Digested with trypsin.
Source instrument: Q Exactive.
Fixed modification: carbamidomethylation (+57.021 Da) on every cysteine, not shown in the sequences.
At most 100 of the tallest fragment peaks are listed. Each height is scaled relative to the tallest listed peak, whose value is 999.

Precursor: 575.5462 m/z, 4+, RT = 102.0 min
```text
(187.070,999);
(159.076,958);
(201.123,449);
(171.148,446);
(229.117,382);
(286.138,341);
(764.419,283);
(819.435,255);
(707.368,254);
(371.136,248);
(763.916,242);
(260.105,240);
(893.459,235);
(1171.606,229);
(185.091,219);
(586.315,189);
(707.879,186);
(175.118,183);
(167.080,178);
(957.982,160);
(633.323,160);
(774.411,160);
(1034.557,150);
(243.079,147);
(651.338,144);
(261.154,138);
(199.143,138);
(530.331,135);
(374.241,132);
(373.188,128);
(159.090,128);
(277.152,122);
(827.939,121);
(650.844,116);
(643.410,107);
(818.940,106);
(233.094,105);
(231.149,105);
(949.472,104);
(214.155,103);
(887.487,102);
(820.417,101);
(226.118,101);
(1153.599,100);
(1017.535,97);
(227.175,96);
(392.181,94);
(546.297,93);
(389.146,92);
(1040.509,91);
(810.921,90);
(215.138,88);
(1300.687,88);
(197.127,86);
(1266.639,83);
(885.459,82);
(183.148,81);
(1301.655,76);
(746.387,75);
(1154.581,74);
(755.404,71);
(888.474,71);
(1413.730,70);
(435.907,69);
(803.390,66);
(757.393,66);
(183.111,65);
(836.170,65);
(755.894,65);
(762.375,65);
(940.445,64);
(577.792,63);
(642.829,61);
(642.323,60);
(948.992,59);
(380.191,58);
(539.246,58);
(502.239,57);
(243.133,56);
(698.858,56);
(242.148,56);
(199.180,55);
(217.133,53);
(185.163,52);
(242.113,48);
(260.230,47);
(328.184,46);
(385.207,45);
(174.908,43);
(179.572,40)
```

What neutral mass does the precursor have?
Neutral mass: 2298.156 Da; formula: (m/z − 1.00728) × 4.

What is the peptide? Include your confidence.
DAVVEMQLLEHFIREDLNK (secure)

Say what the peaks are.
| m/z | ion |
|---|---|
| 187.07 | b2 |
| 159.08 | a2 |
| 201.12 | VE-CO internal |
| 171.15 | VV-CO internal |
| 229.12 | VE internal |
| 286.14 | b3 |
| 764.42 | y12²⁺ M+1 |
| 819.44 | y13-NH3²⁺ |
| 707.37 | y11²⁺ |
| 371.14 | EMQ-H2O internal |
| 763.92 | y12²⁺ |
| 260.11 | MQ internal |
| 893.46 | y14²⁺ |
| 1171.61 | y9 |
| 586.32 | y9²⁺ |
| 957.98 | y15²⁺ |
| 633.32 | b11²⁺ |
| 774.41 | y6 |
| 1034.56 | y8 |
| 261.15 | y2 |
| 199.14 | VV internal |
| 374.24 | y3 |
| 373.19 | MQL internal |
| 827.94 | y13²⁺ |
| 650.84 | y10²⁺ |
| 818.94 | y13-H2O²⁺ |
| 949.47 | y15-NH3²⁺ |
| 214.16 | QL-CO internal |
| 887.49 | y7 |
| 1153.60 | y9-H2O |
| 1017.54 | y8-NH3 |
| 227.18 | LL internal |
| 546.30 | FIRE internal |
| 389.15 | EMQ internal |
| 215.14 | LE-CO internal |
| 1300.69 | y10 |
| 1154.58 | y9-NH3 |
| 755.40 | y12-NH3²⁺ |
| 1413.73 | y11 |
| 757.39 | y6-NH3 |
| 577.79 | y9-NH3²⁺ |
| 642.83 | y10-NH3²⁺ M+1 |
| 642.32 | y10-NH3²⁺ |
| 948.99 | y15-H2O²⁺ |
| 380.19 | LEH internal |
| 243.13 | LE internal |
| 698.86 | y11-NH3²⁺ |
| 242.15 | QL internal |
| 199.18 | LL-CO internal |
| 328.18 | VVE internal |
| 385.21 | b4 |